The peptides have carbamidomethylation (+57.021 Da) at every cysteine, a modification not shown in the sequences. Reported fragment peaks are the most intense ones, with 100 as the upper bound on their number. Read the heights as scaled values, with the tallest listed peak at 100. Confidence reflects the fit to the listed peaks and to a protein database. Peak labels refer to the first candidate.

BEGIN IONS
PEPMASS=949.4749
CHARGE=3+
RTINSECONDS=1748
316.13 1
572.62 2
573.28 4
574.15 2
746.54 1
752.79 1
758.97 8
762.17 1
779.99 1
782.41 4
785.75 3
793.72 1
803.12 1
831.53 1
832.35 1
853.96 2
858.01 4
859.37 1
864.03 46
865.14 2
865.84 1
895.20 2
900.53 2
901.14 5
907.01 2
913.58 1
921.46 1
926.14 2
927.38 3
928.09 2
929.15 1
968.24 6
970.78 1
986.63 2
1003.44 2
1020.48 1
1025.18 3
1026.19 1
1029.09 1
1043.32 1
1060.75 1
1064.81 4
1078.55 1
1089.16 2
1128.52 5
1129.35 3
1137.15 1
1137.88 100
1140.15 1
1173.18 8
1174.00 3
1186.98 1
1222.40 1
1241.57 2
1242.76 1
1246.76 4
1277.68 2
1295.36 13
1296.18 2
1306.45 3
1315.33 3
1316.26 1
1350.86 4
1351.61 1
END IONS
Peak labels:
y16 2+ 785.75
y19 2+ 968.24
y20 2+ 1025.18
y23 2+ 1137.88
y23 3+ 758.97
y24 2+ 1173.18
y24 3+ 782.41
y25 2+ 1246.76
y26 2+ 1295.36
y26 3+ 864.03
b6 573.28
b27 2+ 1315.33
y23-H2O 2+ 1128.52
Peptide call: AGEPFAPGANPMHGRDTHGALASLSSVAK
Confidence: 99%
Formula: C122H192N38O39S | Monoisotopic mass: 2845.3930 Da | Matched intensity: 70% | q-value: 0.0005 | Protein: Formate acetyltransferase (C8U37_10827, A0A2T5IKY9) | Location: 613-641 | Organism: Trichococcus patagoniensis | Measured neutral mass: 2845.403 Da | Order not shown by the fragments: A1-E3, P7-A9, P11-H13, G14-V27, A28-K29

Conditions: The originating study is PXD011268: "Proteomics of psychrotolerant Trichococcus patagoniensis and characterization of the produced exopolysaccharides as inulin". The sample is from Trichococcus patagoniensis. Sample details: strain: DSM 18806T; material: cells; treatment: growth at 30 °C; extract: French press lysate, in-gel tryptic digest; fraction: gel slice a. The protein sample was treated with trypsin for digestion. Acquisition details: instrument LTQ Orbitrap, fragmentation CID. Low-resolution MS/MS; allow 0.5 m/z on fragment masses.